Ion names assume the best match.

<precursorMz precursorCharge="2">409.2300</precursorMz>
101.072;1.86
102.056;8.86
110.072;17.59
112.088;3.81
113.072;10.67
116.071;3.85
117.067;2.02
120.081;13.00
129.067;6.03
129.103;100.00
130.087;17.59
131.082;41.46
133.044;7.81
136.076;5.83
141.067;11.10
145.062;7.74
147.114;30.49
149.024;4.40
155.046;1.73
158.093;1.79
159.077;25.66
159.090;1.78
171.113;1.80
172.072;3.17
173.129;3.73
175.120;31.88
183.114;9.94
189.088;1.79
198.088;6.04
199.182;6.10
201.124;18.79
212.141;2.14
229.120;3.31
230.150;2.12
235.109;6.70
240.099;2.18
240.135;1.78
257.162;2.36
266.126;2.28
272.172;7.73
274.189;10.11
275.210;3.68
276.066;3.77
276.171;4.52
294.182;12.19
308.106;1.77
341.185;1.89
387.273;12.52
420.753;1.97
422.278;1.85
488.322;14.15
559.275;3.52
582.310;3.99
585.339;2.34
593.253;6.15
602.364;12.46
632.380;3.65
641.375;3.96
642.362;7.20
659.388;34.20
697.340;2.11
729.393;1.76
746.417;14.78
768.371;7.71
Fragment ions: 112.088 is imm. R-NH3, 131.082 is a2, 141.067 is b2-H2O, 158.093 is y1-NH3, 159.077 is b2, 175.120 is y1, 198.088 is b3-H2O, 257.162 is y2-NH3, 274.189 is y2, 387.273 is y3, 488.322 is y4, 585.339 is y5-NH3, 602.364 is y5, 641.375 is y6-H2O, 642.362 is y6-NH3, 659.388 is y6, 729.393 is y7-NH3, 746.417 is y7
Leading candidate: ASGNTLVR, 0.99
Mods: none; Chemical formula: C33H60N12O12; Calculated monoisotopic mass: 816.4454 Da; Explained intensity: 39%; Bond coverage: 7 of 7; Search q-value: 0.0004; Protein: Midasin (MDN1, Q9NU22); Location: 1769-1776; Taxon: Homo sapiens; Observed mass: 816.445 Da; Order not fixed by the main ion series: none

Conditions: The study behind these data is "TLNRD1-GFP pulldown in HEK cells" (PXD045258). Sample source (organism): Homo sapiens. Sample conditions: strain: HEK293T; material: cell lysate; genotype: transient expression of GFP; treatment: GFP bait (control); medium: DMEM with 10% fetal bovine serum; extract: GFP-Trap pulldown. For digestion, trypsin was used. Acquisition details: instrument Orbitrap Fusion Lumos, fragmentation HCD.